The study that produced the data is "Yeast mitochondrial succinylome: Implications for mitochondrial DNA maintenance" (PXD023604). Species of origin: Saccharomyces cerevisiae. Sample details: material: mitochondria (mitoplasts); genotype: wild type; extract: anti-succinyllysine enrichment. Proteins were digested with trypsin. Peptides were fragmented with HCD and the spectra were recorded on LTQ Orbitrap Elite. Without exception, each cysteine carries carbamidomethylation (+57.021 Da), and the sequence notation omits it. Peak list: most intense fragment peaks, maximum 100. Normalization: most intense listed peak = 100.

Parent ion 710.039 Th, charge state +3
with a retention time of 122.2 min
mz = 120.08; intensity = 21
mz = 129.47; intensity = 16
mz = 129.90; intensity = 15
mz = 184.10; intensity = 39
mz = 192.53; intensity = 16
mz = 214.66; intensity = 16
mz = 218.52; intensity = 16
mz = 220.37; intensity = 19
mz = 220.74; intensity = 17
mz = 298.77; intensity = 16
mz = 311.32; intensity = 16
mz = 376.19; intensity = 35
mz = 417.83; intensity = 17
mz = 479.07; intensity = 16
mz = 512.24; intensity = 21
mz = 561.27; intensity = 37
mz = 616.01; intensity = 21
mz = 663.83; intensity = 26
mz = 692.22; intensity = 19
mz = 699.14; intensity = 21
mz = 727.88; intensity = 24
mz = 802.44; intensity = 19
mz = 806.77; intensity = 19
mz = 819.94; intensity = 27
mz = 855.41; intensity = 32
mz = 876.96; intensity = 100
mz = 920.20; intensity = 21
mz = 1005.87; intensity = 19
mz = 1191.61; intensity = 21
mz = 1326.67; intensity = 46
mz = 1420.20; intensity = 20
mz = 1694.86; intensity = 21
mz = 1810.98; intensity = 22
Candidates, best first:
1. FK[+100.0160]NALKPVFQDLYESTK (toss-up)
Neutral mass: 2127.095 Da
Labelled peaks:
  120.08 F immonium
  376.19 b2
  561.27 b4
  663.83 y11 2+
  727.88 y12 2+
  802.44 b6
  819.94 y14 2+
  855.41 y7
  876.96 y15 2+
  1326.67 y11